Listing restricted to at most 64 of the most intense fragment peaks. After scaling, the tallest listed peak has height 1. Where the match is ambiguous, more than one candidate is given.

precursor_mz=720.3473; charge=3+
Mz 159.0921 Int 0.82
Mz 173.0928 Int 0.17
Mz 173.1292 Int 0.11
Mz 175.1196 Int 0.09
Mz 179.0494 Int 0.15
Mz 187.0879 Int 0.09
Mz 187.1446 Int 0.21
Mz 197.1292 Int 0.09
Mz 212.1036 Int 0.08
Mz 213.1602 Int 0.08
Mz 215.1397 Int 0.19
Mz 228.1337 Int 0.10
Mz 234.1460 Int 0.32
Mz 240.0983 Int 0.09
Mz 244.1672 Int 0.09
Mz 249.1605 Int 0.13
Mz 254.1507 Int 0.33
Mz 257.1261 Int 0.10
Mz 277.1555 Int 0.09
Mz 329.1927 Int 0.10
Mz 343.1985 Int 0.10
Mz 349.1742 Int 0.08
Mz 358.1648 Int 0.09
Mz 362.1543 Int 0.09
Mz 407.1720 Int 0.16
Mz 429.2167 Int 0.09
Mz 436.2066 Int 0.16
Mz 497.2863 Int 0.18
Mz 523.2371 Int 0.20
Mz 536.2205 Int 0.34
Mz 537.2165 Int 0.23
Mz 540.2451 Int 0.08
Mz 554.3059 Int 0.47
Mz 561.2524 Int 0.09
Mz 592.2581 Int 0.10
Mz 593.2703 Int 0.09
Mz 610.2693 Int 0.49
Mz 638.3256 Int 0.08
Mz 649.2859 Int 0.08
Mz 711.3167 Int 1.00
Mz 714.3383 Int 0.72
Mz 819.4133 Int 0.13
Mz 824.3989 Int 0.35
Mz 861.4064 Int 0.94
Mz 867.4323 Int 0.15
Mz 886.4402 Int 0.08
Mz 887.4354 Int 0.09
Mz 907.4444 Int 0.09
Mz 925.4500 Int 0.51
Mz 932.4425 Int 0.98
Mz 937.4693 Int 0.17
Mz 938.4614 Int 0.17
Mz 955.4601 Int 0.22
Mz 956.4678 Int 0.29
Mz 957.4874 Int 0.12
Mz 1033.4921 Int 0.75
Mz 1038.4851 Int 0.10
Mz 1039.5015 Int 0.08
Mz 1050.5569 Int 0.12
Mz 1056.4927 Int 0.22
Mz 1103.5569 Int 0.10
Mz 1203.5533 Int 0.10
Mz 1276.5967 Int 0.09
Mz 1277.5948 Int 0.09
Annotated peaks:
* 173.0928 = b2
* 187.1446 = int(TI-CO)
* 197.1292 = int(TI-H2O)
* 215.1397 = int(TI)
* 228.1337 = int(VAG)
* 234.1460 = y2
* 244.1672 = a3
* 254.1507 = b3-H2O
* 257.1261 = int(QQ)
* 343.1985 = b4
* 349.1742 = y3
* 436.2066 = y4
* 523.2371 = y5
* 592.2581 = y6-H2O
* 593.2703 = y11-H2O^2+
* 610.2693 = y6
* 638.3256 = b7-H2O
* 711.3167 = y7
* 714.3383 = prec-H2O^3+
* 824.3989 = y8
* 867.4323 = b10-H2O
* 907.4444 = y9-H2O
* 925.4500 = y9
* 938.4614 = b11-H2O
* 1038.4851 = y10-H2O
* 1056.4927 = y10
* 1103.5569 = b12
* 1203.5533 = y11
Candidates:
#1 ATVAGQQATGAFMTITSSSDSK (confidence 0.99)
Calculated mass: 2158.0212 Da | Intensity explained: 45% | Bond coverage: 12 of 21 | From protein: Copper chaperone PCu(A)C (PSPTO_2850, Q881N8) | Position in protein: 43-64
Looks chimeric with: YGWTAFC(cam)GPAGPR (2+), giving y1 175.1196, y3 329.1927, b3 407.1720, y5 497.2863, y6 554.3059, y8 861.4064, y9 932.4425, y10 1033.4921, y12 1276.5967

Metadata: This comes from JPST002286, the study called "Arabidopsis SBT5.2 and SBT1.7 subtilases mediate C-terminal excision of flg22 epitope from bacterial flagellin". The study sought Arabidopsis apoplastic proteases that cleave bacterial flagellin at the C-terminus of the flg22 epitope. Proteins secreted into submerged culture medium were separated by native two-dimensional electrophoresis, active gel pieces were found with a fluorescence-quenching substrate and identified by in-gel digestion proteomics. Flagellin digests made with medium from wild-type and subtilase mutant plants were compared, and the leaf apoplast proteome was compared with the submerged culture medium proteome. Recorded for this sample: organism: Arabidopsis thaliana; strain: Columbia; material: submerged culture medium; genotype: wild type; medium: B5 liquid medium with 1% sucrose; extract: Lys-C/trypsin digest. For digestion, trypsin was used. Peptides were fragmented with HCD and the spectra were recorded on Q Exactive.